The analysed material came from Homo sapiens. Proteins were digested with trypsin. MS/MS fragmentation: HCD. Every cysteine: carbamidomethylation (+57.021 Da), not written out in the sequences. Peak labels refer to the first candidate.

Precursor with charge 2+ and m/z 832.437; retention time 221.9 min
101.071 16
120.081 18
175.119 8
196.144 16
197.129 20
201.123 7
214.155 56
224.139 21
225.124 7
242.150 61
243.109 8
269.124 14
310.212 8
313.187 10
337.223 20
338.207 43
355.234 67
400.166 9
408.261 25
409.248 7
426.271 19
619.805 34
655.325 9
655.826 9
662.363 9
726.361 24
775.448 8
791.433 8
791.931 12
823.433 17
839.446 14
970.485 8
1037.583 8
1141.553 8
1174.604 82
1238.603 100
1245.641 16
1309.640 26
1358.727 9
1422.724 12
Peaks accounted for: 1238.60 is y11+; 1174.60 is y11-CH4SO+; 355.23 is b3+; 242.15 is b2+; 214.16 is a2+; 338.21 is b3-NH3+; 619.81 is y11++; 1309.64 is y12+; 408.26 is b4-H2O+; 726.36 is y6+; 224.14 is b2-H2O+; 337.22 is b3-H2O+; 426.27 is b4+; 120.08 is imm. F; 823.43 is p-H2O++; 101.07 is a1+; 1245.64 is y12-CH4SO+; 269.12 is internal PGN; 839.45 is y7+; 1422.72 is y13+; 655.83 is y12++ isotope; 655.33 is y12++; 662.36 is y6-CH4SO+; 400.17 is internal PGNM; 1358.73 is y13-CH4SO+; 175.12 is y1+; 970.49 is y8+; 775.45 is y7-CH4SO+; 1141.55 is y10+; 409.25 is b4-NH3+; 225.12 is b2-NH3+
Best match: QLLAPGNMLGSFM[Oxidation]IR (prob. 0.99)
PTMs: oxidation on M13
Cleavages seen: 8 of 14
Measured neutral mass: 1662.859 Da
Residues the ladder does not order: Q1-L2, G6-N7, G10-I14